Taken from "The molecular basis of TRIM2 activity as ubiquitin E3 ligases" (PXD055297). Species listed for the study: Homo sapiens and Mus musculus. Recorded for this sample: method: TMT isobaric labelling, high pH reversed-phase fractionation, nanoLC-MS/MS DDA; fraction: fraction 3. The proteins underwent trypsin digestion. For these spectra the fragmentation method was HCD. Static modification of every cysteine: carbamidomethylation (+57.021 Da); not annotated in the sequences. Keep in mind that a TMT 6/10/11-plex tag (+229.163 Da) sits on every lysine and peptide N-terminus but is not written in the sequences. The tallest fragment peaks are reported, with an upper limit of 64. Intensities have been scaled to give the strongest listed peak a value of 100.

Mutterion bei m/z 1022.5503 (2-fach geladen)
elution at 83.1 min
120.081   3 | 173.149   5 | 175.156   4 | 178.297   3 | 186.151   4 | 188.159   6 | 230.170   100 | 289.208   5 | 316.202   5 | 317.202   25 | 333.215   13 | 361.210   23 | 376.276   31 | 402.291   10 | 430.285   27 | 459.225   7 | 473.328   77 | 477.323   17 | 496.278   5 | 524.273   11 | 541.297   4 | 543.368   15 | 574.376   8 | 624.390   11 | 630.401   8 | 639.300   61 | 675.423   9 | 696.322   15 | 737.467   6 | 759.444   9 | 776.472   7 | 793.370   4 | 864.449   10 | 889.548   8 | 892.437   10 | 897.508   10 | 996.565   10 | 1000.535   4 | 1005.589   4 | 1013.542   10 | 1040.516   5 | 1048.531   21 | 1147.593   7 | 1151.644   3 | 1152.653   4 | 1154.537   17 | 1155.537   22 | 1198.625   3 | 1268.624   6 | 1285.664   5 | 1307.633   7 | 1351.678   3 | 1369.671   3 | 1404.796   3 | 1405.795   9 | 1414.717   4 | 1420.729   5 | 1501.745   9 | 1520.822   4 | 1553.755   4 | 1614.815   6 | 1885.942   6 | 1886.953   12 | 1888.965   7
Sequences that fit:
* SILSESSDVCLFTK, 90%
Elemental formula: C84[13C]8H152N18[15N]2O29S | Monoisotopic mass: 2043.0964 Da | Precursor error: -5.1 ppm | Backbone bonds with an ion: 12 of 13 | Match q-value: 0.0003 | Source protein: Ribosomal L1 domain-containing protein 1 (Rsl1d1, Q8BVY0) | Organism: Mus musculus | Termini: one end was not made by the enzyme | Residues the ladder does not order: S7-D8
Peak assignments:
230.17 tag ion
376.28 y1
430.29 b2
317.20 b1
1048.53 b8
477.32 y2
543.37 b3
624.39 y3
402.29 a2
1013.54 parent-H2O²⁺
897.51 y5
996.57 y6
864.45 y13²⁺
759.44 b5
1501.75 y11
630.40 b4
1147.59 b9
1307.63 b10
1268.62 y9-NH3
737.47 y4
1614.82 y12
289.21 a1
1420.73 b11
1285.66 y9
1414.72 y10
1198.63 y8
120.08 imm. F